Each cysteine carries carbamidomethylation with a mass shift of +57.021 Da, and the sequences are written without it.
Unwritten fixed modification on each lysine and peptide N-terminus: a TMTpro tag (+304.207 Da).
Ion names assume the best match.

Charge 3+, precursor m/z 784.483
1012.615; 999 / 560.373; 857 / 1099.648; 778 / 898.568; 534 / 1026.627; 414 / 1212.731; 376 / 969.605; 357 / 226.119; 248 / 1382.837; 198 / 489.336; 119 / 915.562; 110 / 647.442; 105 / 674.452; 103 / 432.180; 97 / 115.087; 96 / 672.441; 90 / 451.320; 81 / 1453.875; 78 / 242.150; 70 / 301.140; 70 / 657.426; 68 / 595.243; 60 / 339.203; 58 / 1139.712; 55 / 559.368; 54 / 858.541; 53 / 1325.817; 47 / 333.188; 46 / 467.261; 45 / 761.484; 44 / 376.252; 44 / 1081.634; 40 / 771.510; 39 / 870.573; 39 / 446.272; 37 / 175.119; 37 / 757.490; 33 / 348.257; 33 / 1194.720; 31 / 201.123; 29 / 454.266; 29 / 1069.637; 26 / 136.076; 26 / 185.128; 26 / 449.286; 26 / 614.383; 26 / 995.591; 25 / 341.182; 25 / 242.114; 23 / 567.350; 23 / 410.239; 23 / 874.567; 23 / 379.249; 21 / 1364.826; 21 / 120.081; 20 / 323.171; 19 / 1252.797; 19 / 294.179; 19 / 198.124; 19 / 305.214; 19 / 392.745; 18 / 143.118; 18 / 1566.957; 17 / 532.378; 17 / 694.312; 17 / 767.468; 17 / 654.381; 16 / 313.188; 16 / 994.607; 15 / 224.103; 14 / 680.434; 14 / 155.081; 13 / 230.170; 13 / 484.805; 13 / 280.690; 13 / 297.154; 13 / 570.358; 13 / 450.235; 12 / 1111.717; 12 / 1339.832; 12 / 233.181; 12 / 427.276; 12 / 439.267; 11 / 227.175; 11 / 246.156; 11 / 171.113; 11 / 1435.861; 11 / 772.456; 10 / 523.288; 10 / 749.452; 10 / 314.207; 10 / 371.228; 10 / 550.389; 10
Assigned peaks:
| m/z | ion |
|---|---|
| 175.119 | y1 |
| 246.156 | y2 |
| 333.188 | y3 |
| 446.272 | y4 |
| 672.441 | y6 |
| 771.510 | y7 |
| 858.541 | y8 |
| 915.562 | y9 |
| 1012.615 | y10 |
| 1099.648 | y11 |
| 1212.731 | y12 |
| 1325.817 | y13 |
| 1382.837 | y14 |
| 1453.875 | y15 |
| 1566.957 | y16 |
| 376.252 | b1 |
| 489.336 | b2 |
| 560.373 | b3 |
| 657.426 | b4 |
| 898.568 | b6 |
| 969.605 | b7 |
| 1026.627 | b8 |
| 1139.712 | b9 |
| 1252.797 | b10 |
| 1339.832 | b11 |
| 994.607 | y10-H2O |
| 995.591 | y10-NH3 |
| 1081.634 | y11-H2O |
| 1194.720 | y12-H2O |
| 1364.826 | y14-H2O |
| 1435.861 | y15-H2O |
| 767.468 | b5-H2O |
| 348.257 | a1 |
| 532.378 | a3 |
| 870.573 | a6 |
| 1111.717 | a9 |
| 143.118 | internal GL-CO |
| 155.081 | internal PG |
| 171.113 | internal GL |
| 185.128 | internal LA |
| 198.124 | internal PQ-CO |
| 201.123 | internal LS |
| 224.103 | internal SPG-H2O |
| 226.119 | internal PQ |
| 227.175 | internal LL |
| 242.114 | internal SPG |
| 242.150 | internal QL |
| 297.154 | internal APQ |
| 313.188 | internal QLA |
| 314.207 | internal LLS |
| 339.203 | internal PQL |
| 341.182 | internal PGSV |
| 371.228 | internal GLLS |
| 410.239 | internal LAPQ |
| 454.266 | internal PGSVL |
| 467.261 | internal PQLAG |
| 567.350 | internal PGSVLL |
| 305.214 | whole tag |
Ranked matches:
1. ALAPQLAGLLSPGSVLLLSAR	0.99
Monoisotopic mass: 2350.4273 Da | Backbone bonds with an ion: 19 of 20 | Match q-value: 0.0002 | From protein: Sepiapterin reductase (Spr, P18297)

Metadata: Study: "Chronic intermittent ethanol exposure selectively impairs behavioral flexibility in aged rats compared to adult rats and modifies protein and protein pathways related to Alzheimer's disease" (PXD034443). Biological source: Rattus norvegicus. Recorded for this sample: material: hippocampus; time: aged (70 weeks old at start); tmt mix: ethanol gavage and water gavage rats; fraction: 8. The digestion used trypsin. The measurements were made on Q Exactive HF.